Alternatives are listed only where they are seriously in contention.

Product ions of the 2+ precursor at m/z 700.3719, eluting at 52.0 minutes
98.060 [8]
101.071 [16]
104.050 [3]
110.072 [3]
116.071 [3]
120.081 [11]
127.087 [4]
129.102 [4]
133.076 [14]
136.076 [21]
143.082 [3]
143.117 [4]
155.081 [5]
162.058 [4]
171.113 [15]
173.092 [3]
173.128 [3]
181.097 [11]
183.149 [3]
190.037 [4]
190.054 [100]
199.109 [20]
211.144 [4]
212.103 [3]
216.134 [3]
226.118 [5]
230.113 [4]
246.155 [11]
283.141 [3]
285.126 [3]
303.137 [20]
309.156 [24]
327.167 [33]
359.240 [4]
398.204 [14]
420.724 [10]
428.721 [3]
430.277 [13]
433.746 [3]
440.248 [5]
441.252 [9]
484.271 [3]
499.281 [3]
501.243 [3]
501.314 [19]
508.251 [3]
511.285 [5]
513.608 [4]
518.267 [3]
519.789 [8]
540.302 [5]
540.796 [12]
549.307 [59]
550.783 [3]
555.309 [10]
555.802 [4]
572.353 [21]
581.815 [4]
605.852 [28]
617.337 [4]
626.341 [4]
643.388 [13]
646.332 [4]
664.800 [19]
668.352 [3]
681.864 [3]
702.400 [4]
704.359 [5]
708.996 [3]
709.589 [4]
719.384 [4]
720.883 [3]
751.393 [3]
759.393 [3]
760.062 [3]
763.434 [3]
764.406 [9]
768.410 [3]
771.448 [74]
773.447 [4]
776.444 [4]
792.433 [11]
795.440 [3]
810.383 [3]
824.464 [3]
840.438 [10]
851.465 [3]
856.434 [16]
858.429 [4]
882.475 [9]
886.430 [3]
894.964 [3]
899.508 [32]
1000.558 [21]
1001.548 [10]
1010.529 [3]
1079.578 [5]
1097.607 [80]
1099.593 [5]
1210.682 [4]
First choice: [Acetyl]-M[Oxidation]LPTQAGAAAALGR[Methyl]
P(correct): 99%
Molecular formula: C59H102N18O19S
Theoretical neutral mass: 1398.7289 Da
Explained intensity: 67%
Bonds covered: 11 of 13
Protein: Serum response factor (SRF, P11831)
Residues: 1-14
Taxon: Homo sapiens
Neutral mass: 1398.729 Da
Stretches of unproven order: A6-G7, G13-R14
Peak assignments: y2 +GR[Methyl] = 246.155, y3 +L = 359.240, y4 +A = 430.277, y5 +A = 501.314, y6 +A = 572.353, y7 +A = 643.388, y9 +AG = 771.448, y10 +Q = 899.508, y11 +T = 1000.558, y12 +P = 1097.607, y12++ = 549.307, y13 +L = 1210.682, y13++ = 605.852, b1 +[Acetyl]-M[Oxidation] = 190.054, b2 +L = 303.137, b4 +PT = 501.243, y10-NH3 = 882.475, y12-H2O++ = 540.302, y12-NH3++ = 540.796, b2-H2O = 285.126, b8-H2O = 810.383, a1 = 162.058, internal AA = 143.082, internal LG-CO = 143.117, internal LG = 171.113, internal PT-H2O = 181.097, internal LP-CO = 183.149, internal PT = 199.109, internal LP = 211.144, internal TQ-H2O = 212.103, internal TQ = 230.113, internal PTQ-H2O = 309.156, internal PTQ = 327.167, internal PTQA = 398.204, internal LPTQ = 440.248, Q immonium = 101.071

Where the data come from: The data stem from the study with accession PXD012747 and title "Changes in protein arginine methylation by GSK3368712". Origin (species): Homo sapiens. The protein sample was treated with trypsin for digestion. Tandem mass spectra were obtained by HCD.